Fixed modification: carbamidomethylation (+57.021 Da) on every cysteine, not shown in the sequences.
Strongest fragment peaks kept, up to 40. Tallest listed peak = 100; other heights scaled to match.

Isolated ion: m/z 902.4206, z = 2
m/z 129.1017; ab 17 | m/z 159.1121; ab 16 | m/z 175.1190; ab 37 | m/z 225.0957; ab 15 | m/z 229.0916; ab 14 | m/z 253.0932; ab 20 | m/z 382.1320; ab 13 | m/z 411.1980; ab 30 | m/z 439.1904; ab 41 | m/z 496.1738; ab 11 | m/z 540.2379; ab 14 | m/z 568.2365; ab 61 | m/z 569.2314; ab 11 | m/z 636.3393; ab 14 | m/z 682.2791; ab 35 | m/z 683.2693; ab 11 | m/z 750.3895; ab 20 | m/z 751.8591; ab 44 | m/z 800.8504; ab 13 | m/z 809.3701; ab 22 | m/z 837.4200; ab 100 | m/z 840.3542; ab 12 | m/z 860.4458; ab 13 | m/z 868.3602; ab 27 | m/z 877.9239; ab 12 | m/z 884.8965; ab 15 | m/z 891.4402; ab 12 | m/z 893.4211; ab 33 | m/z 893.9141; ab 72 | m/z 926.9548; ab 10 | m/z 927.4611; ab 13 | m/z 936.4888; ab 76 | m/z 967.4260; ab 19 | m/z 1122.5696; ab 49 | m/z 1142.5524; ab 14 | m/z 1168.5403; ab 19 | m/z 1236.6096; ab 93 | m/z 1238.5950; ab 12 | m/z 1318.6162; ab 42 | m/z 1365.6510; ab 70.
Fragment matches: 175.1190 = y1+ +R | 636.3393 = y5+ | 750.3895 = y6+ +N | 837.4200 = y7+ +S | 936.4888 = y8+ +V | 1122.5696 = y9+ +W | 1236.6096 = y10+ +N | 1365.6510 = y11+ +E | 751.8591 = y12++ +H | 809.3701 = y13++ +D | 439.1904 = b4+ | 568.2365 = b5+ +E | 682.2791 = b6+ +N | 868.3602 = b7+ +W | 967.4260 = b8+ +V | 159.1121 = a2+ | 411.1980 = a4+ | 540.2379 = a5+ | 893.4211 = precursor-H2O++ | 893.9141 = precursor-NH3++ | 225.0957 = internal DH-CO | 253.0932 = internal DH
Peptide call: SVDHENWVSNYNALR (99%)
Molecular formula: C78H114N24O26 | Precursor mass error: -3.9 ppm | Matched intensity: 77% | Protein match: Soluble calcium-activated nucleotidase 1 (CANT1, Q8WVQ1) | Observed mass: 1802.827 Da

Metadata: Sample from Homo sapiens. Experimental condition: run type: fraction series; strain: Hep3B; material: cells; health: hepatocellular carcinoma; method: Q Exactive, data-dependent LC-MS/MS; fraction: fraction 5. Fragmentation | HCD.